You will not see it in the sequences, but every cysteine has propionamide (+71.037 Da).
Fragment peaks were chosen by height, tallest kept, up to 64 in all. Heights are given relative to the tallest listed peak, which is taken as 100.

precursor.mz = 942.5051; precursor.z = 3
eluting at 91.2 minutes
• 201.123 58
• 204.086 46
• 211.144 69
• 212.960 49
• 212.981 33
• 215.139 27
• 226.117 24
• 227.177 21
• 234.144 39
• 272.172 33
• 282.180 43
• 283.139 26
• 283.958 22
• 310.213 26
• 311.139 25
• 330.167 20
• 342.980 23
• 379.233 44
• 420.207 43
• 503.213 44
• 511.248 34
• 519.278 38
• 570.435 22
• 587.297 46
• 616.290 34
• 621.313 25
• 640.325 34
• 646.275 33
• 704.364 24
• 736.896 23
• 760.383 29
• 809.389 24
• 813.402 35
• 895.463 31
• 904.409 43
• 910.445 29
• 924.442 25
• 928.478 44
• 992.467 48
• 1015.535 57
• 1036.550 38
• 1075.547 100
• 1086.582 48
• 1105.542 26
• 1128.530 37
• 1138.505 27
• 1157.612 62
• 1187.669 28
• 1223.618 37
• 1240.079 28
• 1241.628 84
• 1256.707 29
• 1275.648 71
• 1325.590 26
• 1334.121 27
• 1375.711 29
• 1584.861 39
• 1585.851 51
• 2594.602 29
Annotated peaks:
ion	m/z
y9	1075.547
b13	1241.628
y11	1275.648
b2	201.123
y14 iso1	1585.851
y21^2+	1086.582
y8	928.478
y4	420.207
b3-H2O	282.180
y14	1584.861
y5	519.278
b13-H2O	1223.618
internal PLV	310.213
internal TVE	330.167
Peptide call: VTVEPQASGTSALPLVSLFFYVVTDGK, 0.90
Modifications: none
Molecular formula: C131H205N29O40
Theoretical neutral mass: 2824.4899 Da
Share of listed intensity explained: 32%
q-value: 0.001
Protein match: Mannosyl-oligosaccharide glucosidase (MOGS, A0A3Q1M9D9)
Residues whose order the peaks leave open: V1-T2, V3-Q6, A7-L13, P14-V16, S17-L18, F20-V22, T24-K27

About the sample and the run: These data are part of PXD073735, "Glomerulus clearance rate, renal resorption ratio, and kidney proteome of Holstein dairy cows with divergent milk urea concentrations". Taxonomy: Bos taurus. Protease for the digest: trypsin. Which instrument? Q Exactive HF.